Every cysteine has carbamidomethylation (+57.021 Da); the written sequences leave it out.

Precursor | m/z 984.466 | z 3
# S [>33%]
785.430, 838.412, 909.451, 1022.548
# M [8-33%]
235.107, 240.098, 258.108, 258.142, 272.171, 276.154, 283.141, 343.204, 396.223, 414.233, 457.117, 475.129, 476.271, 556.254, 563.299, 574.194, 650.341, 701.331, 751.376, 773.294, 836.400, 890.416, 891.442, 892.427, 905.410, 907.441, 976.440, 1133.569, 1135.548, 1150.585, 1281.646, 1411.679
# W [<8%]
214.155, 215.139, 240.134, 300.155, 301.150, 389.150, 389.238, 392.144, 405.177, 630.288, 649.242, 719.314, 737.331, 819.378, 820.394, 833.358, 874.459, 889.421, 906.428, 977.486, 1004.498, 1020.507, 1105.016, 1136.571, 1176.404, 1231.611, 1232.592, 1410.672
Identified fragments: 276.154 y(2), 389.238 y(3), 476.271 y(4), 563.299 y(5), 650.341 y(6), 751.376 y(7), 838.412 y(8), 909.451 y(9), 1022.548 y(10), 1150.585 y(11), 1411.679 y(24)++, 301.150 b(2), 414.233 b(3), 737.331 b(5), 836.400 b(6), 907.441 b(7), 1020.507 b(8), 1135.548 b(9), 258.142 y(2)-H2O, 820.394 y(8)-H2O, 891.442 y(9)-H2O, 892.427 y(9)-NH3, 1133.569 y(11)-NH3, 283.141 b(2)-H2O, 396.223 b(3)-H2O, 556.254 b(4)-H2O, 719.314 b(5)-H2O, 819.378 b(6)-NH3, 889.421 b(7)-H2O, 890.416 b(7)-NH3, 240.098 internal QE-H2O, 258.108 internal QE, 300.155 internal ALD
Peptide call: EK(carb)LCYVALDFDQEM(ox)QIASTSSSLEK (85%) / none of these (15%)
Modifications: carbamylation on K2 and oxidation on M14 | Molecular formula: C125H199N31O47S2 | Intensity explained: 67% | Bond coverage: 18 of 24 | Stretches of unproven order: C4-Y5, F10-M14, E24-K25

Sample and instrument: The sample comes from Dreissena polymorpha. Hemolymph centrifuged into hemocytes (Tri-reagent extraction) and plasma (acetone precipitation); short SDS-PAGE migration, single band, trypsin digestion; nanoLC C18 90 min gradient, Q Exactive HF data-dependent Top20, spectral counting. Proteins were subjected to digestion with trypsin. Data acquired on Q Exactive HF.